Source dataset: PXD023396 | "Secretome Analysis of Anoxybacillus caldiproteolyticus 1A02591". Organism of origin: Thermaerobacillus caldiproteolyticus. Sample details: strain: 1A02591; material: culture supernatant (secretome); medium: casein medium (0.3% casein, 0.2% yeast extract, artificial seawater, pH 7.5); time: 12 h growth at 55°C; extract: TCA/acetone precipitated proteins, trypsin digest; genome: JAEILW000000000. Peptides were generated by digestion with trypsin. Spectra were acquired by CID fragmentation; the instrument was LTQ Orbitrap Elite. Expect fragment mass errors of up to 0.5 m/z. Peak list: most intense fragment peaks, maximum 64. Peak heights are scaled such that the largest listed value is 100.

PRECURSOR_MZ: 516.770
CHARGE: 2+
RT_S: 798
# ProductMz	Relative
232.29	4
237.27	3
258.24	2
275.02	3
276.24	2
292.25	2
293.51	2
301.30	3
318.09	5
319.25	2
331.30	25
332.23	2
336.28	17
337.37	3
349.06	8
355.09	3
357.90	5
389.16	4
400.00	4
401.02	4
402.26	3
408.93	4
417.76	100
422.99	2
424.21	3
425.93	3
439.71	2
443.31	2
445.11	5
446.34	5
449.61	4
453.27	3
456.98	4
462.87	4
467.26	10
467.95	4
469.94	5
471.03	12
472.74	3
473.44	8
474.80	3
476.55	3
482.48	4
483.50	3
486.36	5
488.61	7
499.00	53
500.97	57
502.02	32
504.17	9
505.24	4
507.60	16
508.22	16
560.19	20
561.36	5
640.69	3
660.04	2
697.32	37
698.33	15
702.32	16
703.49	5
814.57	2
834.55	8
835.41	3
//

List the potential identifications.
VVHHNDVGR
Confidence in the match: firm

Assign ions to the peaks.
y7^2: 417.76
y6: 697.32
y3: 331.30
y5: 560.19
b3: 336.28
b6: 702.32
prec-18^2: 507.60
y6 M+1: 698.33
y8^2: 467.26
b4: 473.44
y7: 834.55
b6 M+1: 703.49
y5 M+1: 561.36
y2: 232.29
y7 M+1: 835.41